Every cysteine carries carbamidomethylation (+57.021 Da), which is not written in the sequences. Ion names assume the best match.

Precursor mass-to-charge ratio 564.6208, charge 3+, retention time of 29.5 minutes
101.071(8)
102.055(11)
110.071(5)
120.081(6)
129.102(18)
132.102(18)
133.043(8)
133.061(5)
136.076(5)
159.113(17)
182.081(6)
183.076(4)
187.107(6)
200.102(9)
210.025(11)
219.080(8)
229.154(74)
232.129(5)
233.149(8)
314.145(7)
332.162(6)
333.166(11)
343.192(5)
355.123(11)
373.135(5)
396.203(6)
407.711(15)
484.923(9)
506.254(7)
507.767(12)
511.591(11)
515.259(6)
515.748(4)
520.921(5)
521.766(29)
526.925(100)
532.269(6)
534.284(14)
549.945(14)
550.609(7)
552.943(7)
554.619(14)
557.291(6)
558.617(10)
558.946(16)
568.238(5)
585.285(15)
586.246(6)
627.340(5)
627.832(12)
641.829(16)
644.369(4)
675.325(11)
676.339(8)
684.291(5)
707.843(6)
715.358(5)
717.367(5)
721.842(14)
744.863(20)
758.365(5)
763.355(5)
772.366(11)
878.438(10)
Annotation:
132.10	y(1) +L
233.15	y(2) +T
396.20	y(6)++
878.44	y(7) +S
675.33	y(11)++
187.11	b(2) +SV
343.19	b(6)++
407.71	b(7)++ +E
515.75	b(9)++ +SE
744.86	y(12)-NH3++
585.29	b(10)-NH3++
641.83	b(11)-NH3++
721.84	b(12)-NH3++
772.37	b(13)-NH3++
159.11	a(2)
558.62	prec-H2O+++
558.95	prec-NH3+++
102.06	imm. E
133.04	imm. C(cam)
Potential peptides:
1. SVRGREESERICTL (99%)
PTMs: only the fixed ones
Elemental formula: C67H118N24O25S
Precursor error: -0.9 ppm
Share of listed intensity explained: 30%
Bonds covered: 8 of 13
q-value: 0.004
From protein: Tenascin-R (TNR, Q92752)
Position in protein: 935-948
Observed mass: 1690.841 Da
Residues the ladder does not order: S1-V2, G4-E6, R10-C12

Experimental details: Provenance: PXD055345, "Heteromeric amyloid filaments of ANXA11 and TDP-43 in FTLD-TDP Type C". Organism of origin: Homo sapiens. Sarkosyl-insoluble filaments were extracted from cortex of individuals with FTLD-TDP Type C and analysed by chymotryptic peptide mass spectrometry. The aim was to identify the proteins that make up the filaments, including ANXA11 together with TDP-43. Runs are STAGE-tip peptide fractions from two individuals. Conditions of this sample: material: prefrontal cortex, sarkosyl-insoluble filament extract; clinical group: FTLD-TDP type C; extract: sarkosyl-insoluble, chymotrypsin digest; fraction: 1. The proteins were cleaved with chymotrypsin. The measurements used Q Exactive Plus as the mass spectrometer and HCD for fragmentation.